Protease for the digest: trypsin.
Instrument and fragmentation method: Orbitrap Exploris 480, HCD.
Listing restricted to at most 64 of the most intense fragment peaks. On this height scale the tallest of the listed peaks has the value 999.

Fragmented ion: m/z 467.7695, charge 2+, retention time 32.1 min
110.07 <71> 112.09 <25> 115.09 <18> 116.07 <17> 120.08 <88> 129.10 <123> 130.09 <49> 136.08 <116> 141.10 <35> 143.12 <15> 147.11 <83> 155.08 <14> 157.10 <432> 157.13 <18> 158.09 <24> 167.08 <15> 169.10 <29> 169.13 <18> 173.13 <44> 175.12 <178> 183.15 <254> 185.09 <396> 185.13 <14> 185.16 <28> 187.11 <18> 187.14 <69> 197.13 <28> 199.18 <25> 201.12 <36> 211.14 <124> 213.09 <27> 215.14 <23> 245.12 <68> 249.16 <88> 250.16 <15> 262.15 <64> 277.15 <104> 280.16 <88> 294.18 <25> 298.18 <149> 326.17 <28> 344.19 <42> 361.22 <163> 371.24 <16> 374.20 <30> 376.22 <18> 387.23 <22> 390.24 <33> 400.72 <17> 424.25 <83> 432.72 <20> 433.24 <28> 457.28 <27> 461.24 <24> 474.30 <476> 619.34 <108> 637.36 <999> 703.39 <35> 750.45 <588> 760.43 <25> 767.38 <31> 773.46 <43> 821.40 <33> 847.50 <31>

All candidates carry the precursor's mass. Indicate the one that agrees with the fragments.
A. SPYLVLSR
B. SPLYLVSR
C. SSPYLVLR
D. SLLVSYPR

Answer: B

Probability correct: 0.99
Peak identities: imm R-NH3 (112.09) | imm Y (136.08) | a2 (157.10) | y1-NH3 (158.09) | b2-H2O (167.08) | internal VS-H2O (169.10) | y1 (175.12) | internal PL-CO (183.15) | b2 (185.09) | internal VS (187.11) | internal PL (211.14) | y2-NH3 (245.12) | internal LY-CO (249.16) | y2 (262.15) | internal LY (277.15) | b3-H2O (280.16) | b3 (298.18) | y3-NH3 (344.19) | y3 (361.22) | internal PLY (374.20) | internal YLV (376.22) | internal LYL (390.24) | y7^2 (424.25) | a4 (433.24) | y4-NH3 (457.28) | b4 (461.24) | y4 (474.30) | y5 (637.36) | y6 (750.45) | b7 (760.43) | y7 (847.50)